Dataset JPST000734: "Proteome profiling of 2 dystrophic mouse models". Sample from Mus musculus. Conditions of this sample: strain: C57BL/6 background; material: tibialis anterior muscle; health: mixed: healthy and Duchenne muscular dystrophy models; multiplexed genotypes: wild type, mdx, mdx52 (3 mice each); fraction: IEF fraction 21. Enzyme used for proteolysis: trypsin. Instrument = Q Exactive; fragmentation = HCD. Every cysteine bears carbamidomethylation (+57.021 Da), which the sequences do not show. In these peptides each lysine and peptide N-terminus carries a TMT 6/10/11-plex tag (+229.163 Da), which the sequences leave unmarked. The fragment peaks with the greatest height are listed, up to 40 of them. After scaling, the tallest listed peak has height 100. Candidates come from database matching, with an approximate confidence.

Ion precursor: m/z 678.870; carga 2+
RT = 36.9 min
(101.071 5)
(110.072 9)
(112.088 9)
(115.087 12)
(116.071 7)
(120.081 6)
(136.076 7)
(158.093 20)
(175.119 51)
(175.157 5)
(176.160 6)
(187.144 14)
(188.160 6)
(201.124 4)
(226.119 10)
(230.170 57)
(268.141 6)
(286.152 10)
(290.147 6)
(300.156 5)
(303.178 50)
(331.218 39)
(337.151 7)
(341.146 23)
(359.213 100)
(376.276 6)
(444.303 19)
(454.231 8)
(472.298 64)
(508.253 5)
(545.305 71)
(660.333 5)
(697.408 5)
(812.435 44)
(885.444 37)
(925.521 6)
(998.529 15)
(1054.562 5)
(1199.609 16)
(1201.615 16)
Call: ELPQDLEGAR
Estimated probability: 0.99
Calculated mass: 1355.7248 Da; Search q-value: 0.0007; Protein: Triple functional domain protein (Trio, Q0KL02); Position in protein: 245-254; Neutral mass: 1355.725 Da
Annotation:
175.119,y1
303.178,y3
545.305,y5
660.333,y6
885.444,y8
998.529,y9
359.213,b1
472.298,b2
697.408,b4
812.435,b5
925.521,b6
1054.562,b7
158.093,y1-NH3
286.152,y3-NH3
331.218,a1
444.303,a2
226.119,internal PQ
300.156,internal LEG
341.146,internal PQD
454.231,internal LPQD
101.071,imm Q
112.088,imm R-NH3
230.170,tag ion